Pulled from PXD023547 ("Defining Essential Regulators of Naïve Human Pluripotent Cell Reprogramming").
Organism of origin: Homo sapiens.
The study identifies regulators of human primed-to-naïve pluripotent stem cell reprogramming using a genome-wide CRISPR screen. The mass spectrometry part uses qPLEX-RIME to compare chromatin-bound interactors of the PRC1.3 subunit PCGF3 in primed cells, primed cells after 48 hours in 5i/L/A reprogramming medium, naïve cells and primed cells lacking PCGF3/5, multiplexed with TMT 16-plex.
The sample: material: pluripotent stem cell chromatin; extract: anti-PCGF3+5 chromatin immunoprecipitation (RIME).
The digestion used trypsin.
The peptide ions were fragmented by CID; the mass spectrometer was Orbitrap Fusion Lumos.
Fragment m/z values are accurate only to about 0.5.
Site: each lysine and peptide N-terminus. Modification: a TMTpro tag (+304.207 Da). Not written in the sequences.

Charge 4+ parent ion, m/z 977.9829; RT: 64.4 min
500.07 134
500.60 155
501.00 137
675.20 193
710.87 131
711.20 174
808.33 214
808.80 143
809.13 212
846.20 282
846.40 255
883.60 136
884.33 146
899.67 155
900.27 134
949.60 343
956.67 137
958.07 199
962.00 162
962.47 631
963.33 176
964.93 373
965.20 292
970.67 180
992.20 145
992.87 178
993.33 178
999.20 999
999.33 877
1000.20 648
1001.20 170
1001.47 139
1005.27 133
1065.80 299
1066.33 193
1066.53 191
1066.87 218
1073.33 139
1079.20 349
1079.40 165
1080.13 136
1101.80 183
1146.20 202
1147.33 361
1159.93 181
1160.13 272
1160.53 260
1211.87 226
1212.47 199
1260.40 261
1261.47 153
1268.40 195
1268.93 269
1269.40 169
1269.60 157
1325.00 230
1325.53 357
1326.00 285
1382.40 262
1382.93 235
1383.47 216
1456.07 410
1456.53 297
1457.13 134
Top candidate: ADNNFNKEQQN[+0.9840]AFYEILNM[+15.9949]PNLNEEQR
Conf.: 0.15
Not ruled out: ADN[+0.9840]NFNKEQQNAFYEILNM[+15.9949]PNLNEEQR - 0.10; ADNN[+0.9840]FNKEQQNAFYEILNM[+15.9949]PNLNEEQR - 0.10; ADNNFN[+0.9840]KEQQNAFYEILNM[+15.9949]PNLNEEQR - 0.10
Localization is not certain.
Neutral mass: 3907.902 Da
Fragment ions (first sequence): y5 = 675.20 | y8 = 999.33 | y9 = 1146.20 | y10 = 1260.40 | y13 2+ = 808.33 | b10 2+ = 899.67 | b13 2+ = 1065.80 | b14 2+ = 1147.33 | b15 2+ = 1211.87 | b16 2+ = 1268.40 | b17 2+ = 1325.53 | b18 2+ = 1382.40 | b19 2+ = 1456.07 | y7-H2O = 884.33 | b6-H2O = 962.47 | y8 iso1 = 1000.20 | y10 iso1 = 1261.47